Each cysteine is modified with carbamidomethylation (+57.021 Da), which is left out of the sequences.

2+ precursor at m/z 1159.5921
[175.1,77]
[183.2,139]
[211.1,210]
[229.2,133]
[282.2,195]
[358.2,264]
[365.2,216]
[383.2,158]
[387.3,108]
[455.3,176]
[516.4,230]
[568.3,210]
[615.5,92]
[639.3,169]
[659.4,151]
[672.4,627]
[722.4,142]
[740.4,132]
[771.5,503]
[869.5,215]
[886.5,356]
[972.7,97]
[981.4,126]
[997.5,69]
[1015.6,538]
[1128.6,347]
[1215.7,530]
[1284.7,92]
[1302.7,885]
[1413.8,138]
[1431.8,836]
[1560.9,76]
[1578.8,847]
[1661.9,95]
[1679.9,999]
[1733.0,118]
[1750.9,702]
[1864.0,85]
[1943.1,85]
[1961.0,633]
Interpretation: (ac)-SVEPIATFESSLEDVGVELVR
Confidence in the match: 0.99
Other candidates: -
Mods: acetylation on the N-terminus
Elemental formula: C102H164N24O37
Calculated monoisotopic mass: 2317.1689 Da
Precursor mass error: +0.3 ppm
Explained intensity: 91%
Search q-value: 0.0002
Order not shown by the fragments: S1-V2, L19-V20
Assignments:
175.1: y1+
211.1: b2-H2O+
229.2: b2+
358.2: b3+
387.3: y3+
455.3: b4+
516.4: y4+
568.3: b5+
615.5: y5+
639.3: b6+
672.4: y6+
722.4: b7-H2O+
740.4: b7+
771.5: y7+
869.5: y8-NH3+ or b8-H2O+
886.5: y8+
981.4: y18++
997.5: y9-H2O+
1015.6: y9+
1128.6: y10+
1215.7: y11+
1284.7: y12-H2O+
1302.7: y12+
1413.8: y13-H2O+
1431.8: y13+
1560.9: y14-H2O+
1578.8: y14+
1661.9: y15-H2O+
1679.9: y15+
1750.9: y16+
1864.0: y17+
1943.1: y18-H2O+
1961.0: y18+

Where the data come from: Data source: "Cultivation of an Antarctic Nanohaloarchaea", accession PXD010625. Proteolysis: trypsin. Mass spectrometer used: Orbitrap Fusion Lumos. Fragment masses are of low resolution, good to about 0.5 m/z.